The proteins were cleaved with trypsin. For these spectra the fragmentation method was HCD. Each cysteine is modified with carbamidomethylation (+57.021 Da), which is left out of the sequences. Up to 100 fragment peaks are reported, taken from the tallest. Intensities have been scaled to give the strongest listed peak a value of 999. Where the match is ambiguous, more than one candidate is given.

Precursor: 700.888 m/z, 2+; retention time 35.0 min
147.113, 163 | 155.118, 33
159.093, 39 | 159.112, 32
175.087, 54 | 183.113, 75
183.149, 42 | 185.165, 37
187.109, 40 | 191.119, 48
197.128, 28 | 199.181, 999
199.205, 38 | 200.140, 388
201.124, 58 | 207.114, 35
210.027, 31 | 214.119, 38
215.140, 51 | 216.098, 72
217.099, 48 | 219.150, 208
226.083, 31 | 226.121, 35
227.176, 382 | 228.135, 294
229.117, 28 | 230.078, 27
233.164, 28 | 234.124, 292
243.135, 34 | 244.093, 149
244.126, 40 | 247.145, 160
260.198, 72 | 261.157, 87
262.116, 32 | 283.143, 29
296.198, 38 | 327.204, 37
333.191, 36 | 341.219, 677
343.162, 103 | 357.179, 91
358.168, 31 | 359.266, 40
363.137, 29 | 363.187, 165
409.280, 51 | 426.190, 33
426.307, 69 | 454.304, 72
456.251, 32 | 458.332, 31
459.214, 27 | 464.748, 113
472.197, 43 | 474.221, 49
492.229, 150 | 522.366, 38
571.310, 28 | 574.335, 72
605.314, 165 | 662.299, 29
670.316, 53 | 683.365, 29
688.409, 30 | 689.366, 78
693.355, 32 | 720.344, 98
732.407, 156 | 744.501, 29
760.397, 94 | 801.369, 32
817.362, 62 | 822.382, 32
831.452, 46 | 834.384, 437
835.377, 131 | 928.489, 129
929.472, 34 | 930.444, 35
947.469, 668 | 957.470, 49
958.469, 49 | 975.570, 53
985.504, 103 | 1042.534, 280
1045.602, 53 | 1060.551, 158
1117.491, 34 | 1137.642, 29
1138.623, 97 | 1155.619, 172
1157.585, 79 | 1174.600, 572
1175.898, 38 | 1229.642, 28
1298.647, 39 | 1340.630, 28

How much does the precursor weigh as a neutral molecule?
Evaluating 2 × (m/z − 1.00728) gives 1399.761 Da.

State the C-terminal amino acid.
Lysine, K.

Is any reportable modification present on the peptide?
Nope.

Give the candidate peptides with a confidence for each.
LINIINDIETDK - near certain, 99%

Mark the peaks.
- 147.113: y1+
- 363.187: y3+
- 492.229: y4+
- 605.314: y5+
- 720.344: y6+
- 834.384: y7+
- 947.469: y8+
- 1060.551: y9+
- 1174.600: y10+
- 227.176: b2+
- 341.219: b3+
- 454.304: b4+
- 244.126: y2-H2O+
- 474.221: y4-H2O+
- 817.362: y7-NH3+
- 930.444: y8-NH3+
- 1042.534: y9-H2O+
- 199.181: a2+
- 426.307: a4+
- 200.140: int IN-CO
- 201.124: int DI-CO
- 215.140: int IE-CO
- 228.135: int IN
- 229.117: int DI
- 230.078: int ND
- 243.135: int IE
- 343.162: int IND

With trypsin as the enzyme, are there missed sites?
The peptide contains none.

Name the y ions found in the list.
y1, y3, y4, y5, y6, y7, y8, y9 and y10.

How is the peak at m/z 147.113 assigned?
The peak at m/z 147.113 is the ion y1+, which here means the last residue (K), charge 1+.

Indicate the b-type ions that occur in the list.
b2, b3 and b4.